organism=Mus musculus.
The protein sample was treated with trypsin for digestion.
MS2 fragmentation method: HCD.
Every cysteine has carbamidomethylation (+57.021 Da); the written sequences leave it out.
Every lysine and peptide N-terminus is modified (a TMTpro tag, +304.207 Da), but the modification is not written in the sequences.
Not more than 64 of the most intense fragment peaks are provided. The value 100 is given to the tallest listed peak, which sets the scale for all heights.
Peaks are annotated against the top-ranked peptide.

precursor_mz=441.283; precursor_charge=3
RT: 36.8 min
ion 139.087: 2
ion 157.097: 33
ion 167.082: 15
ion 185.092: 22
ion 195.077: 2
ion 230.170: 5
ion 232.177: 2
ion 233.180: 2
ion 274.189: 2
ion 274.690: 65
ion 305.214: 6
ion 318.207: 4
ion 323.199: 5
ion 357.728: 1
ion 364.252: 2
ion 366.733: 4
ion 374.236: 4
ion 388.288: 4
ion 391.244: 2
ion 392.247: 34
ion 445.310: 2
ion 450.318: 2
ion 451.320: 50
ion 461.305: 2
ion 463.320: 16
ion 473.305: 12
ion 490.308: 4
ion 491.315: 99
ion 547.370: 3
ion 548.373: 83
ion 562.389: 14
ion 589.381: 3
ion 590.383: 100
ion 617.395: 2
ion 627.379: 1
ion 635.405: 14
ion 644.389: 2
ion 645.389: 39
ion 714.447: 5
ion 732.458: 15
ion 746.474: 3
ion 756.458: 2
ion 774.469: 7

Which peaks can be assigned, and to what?
y1 451.320, y2 548.373, y2²⁺ 274.690, y3 635.405, y3²⁺ 318.207, y4 732.458, y4²⁺ 366.733, b3 590.383, b5 774.469, y3-H2O 617.395, y4-H2O 714.447, y4-H2O²⁺ 357.728, b5-H2O 756.458, a3 562.389, a5 746.474, PS-CO internal 157.097, PS-H2O internal 167.082, PS internal 185.092, cleaved tag 305.214

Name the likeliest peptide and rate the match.
TLAPSPK
Reliability: 85%
Other contenders: none

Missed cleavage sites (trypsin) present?
No.

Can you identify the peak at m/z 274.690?
It is y2²⁺ at m/z 274.690: the last 2 residues (PK), charge 2+.

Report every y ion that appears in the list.
y1, y2, y3 and y4.